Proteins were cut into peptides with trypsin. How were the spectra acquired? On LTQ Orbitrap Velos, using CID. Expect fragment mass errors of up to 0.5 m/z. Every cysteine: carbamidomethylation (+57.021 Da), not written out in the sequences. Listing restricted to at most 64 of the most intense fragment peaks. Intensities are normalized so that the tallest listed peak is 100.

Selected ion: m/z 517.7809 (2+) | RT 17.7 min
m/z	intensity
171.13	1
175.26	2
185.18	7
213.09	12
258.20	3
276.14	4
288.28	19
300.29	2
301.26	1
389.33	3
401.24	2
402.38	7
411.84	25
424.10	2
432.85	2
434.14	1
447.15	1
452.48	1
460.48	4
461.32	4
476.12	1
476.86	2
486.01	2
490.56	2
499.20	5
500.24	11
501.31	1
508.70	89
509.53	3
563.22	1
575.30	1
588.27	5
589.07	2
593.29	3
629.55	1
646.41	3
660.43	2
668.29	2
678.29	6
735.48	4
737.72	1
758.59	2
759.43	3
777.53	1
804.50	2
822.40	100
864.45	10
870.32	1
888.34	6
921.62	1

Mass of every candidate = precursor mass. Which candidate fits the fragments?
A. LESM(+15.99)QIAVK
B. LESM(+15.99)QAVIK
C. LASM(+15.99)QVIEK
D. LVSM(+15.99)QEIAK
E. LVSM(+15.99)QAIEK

Candidate E.

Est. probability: 99%
Labelled peaks:
276.14 → y2+
389.33 → y3+
460.48 → y4+
588.27 → y5+
735.48 → y6+
822.40 → y7+
411.84 → y7++
213.09 → b2+
646.41 → b6+
759.43 → b7+
888.34 → b8+
258.20 → y2-H2O+
185.18 → a2+
508.70 → precursor-H2O++
589.07 → y5+ 13C